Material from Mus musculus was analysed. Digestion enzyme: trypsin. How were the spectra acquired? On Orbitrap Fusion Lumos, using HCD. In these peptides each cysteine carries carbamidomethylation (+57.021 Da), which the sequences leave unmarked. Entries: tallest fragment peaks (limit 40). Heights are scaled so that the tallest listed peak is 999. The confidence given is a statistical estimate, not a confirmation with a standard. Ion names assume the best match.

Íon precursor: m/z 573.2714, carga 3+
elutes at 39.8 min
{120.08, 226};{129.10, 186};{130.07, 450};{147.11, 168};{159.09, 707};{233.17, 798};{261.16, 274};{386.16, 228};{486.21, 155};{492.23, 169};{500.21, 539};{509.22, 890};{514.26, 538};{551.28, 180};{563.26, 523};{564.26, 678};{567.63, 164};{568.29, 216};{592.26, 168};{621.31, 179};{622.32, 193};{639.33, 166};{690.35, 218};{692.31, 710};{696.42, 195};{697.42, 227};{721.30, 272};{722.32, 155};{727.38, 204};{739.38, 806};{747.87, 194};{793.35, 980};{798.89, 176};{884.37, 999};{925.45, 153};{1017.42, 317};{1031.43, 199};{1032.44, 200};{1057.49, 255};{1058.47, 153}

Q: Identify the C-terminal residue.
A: Lysine [K].

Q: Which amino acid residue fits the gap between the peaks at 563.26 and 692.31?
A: That is a gap of 129.05, so it matches glutamate (E) (residue mass 129.04).

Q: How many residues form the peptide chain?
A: 16 residues.

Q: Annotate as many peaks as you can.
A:
ion	m/z
y1 +K	147.11
y4 +CGQ	492.23
y5 +A	563.26
y6 +E	692.31
y7 +T	793.35
b5	514.26
b8 +PGA	739.38
b9 +W	925.45
b14^2	722.32
y1-H2O	129.10
immonium W	159.09

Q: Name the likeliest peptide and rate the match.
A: GNDKVPGAWTEACGQK (99%)

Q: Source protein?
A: Cytosolic 10-formyltetrahydrofolate dehydrogenase (Aldh1l1, Q8R0Y6), residues 226 to 241.

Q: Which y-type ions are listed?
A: y1, y4, y5, y6 and y7.